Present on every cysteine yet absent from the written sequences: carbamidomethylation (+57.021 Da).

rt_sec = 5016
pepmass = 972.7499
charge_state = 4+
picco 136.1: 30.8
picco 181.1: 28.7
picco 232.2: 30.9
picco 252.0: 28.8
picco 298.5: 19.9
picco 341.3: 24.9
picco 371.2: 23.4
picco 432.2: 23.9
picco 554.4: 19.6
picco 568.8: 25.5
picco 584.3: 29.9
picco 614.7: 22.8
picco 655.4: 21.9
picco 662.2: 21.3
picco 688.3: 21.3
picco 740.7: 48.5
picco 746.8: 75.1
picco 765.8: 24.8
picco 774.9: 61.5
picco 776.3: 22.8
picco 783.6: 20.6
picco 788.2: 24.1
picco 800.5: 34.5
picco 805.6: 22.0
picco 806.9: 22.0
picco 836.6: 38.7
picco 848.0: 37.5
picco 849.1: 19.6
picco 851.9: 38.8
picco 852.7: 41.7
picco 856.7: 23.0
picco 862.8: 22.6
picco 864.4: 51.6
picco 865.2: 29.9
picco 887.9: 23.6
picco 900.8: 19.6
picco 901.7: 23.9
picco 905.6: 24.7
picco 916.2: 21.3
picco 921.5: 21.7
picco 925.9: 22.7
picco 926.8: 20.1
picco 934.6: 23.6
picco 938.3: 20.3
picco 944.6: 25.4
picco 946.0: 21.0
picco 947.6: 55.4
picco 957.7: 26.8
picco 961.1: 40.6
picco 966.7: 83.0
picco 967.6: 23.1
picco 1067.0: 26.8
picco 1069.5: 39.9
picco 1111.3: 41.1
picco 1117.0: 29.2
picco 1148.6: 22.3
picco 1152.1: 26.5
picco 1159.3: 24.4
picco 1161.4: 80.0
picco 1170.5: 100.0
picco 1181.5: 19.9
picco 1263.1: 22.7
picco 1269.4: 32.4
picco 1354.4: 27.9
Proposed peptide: HALVVEHSLRPLFGFFSAQTTPTAVYAGDTEIAEGR, probability 90%
Modified residues: none
Monoisotopic mass: 3886.9642 Da
Share of listed intensity explained: 30%
Bonds covered: 10 of 35
Precursor neutral mass: 3886.970 Da
Peak annotations:
- 136.1: imm. Y
- 181.1: a2 or y3^2+
- 232.2: y2
- 432.2: y4
- 746.8: b20^3+
- 852.7: b15^2+
- 947.6: y9
- 957.7: b26^3+
- 1069.5: b19^2+
- 1161.4: b21-H2O^2+
- 1170.5: b21^2+
- 1181.5: y11
- 1269.4: b23^2+
- 1354.4: b25^2+

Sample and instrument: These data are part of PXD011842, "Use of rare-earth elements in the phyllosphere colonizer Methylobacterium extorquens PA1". Source organism: Methylorubrum extorquens PA1. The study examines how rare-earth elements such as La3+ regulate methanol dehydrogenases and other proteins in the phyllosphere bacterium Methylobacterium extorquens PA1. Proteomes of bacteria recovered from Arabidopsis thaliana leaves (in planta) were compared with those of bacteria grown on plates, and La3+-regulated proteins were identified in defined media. Sample details: strain: PA1; material: bacterial cells; setting: in planta (Arabidopsis thaliana phyllosphere). Peptides were produced with trypsin as the protease. Acquired on Orbitrap Fusion with HCD. Expect fragment mass errors of up to 0.5 m/z.